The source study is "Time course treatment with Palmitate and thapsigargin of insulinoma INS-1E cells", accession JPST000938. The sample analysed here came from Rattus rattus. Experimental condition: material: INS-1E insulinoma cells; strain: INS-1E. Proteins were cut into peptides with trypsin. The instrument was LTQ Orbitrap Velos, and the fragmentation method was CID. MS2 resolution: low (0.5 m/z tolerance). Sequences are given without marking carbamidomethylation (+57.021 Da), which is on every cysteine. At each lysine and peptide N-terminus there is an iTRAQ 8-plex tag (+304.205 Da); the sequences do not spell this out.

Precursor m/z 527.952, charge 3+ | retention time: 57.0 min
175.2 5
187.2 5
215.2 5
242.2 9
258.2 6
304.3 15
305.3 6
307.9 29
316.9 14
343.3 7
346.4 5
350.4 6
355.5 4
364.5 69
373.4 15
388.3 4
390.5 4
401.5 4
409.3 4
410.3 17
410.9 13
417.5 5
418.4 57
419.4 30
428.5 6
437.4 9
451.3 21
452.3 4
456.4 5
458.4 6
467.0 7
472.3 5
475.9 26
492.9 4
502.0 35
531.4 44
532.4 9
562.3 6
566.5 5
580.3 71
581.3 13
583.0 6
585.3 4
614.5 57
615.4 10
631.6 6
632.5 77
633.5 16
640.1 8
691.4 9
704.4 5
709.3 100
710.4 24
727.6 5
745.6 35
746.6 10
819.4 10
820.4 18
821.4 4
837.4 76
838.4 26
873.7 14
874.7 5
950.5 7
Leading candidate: IITLQEEM(+15.99)ER [0.99]
Modifications: oxidation on M8
Calculated monoisotopic mass: 1580.8387 Da
Explained intensity: 78%
Bonds covered: 9 of 9
Observed mass: 1580.834 Da
Annotated peaks:
y1 175.2
y2 304.3
y3 451.3
y4 580.3
y5 709.3
y5++ 355.5
y6 837.4
y7 950.5
y7++ 475.9
y9++ 583.0
b1 418.4
b2 531.4
b3 632.5
b3++ 316.9
b4 745.6
b4++ 373.4
b5 873.7
b5++ 437.4
b6++ 502.0
b7++ 566.5
b8++ 640.1
y4-H2O 562.3
y5-H2O 691.4
y6-H2O 819.4
y6-NH3 820.4
y6-H2O++ 410.3
b3-H2O 614.5
b4-H2O 727.6
b6-H2O++ 492.9
a1 390.5
y3 isotope 452.3
b2 isotope 532.4
y4 isotope 581.3
b3-H2O isotope 615.4
b3 isotope 633.5
y5 isotope 710.4
b4 isotope 746.6
y6-NH3 isotope 821.4
y6 isotope 838.4
b5 isotope 874.7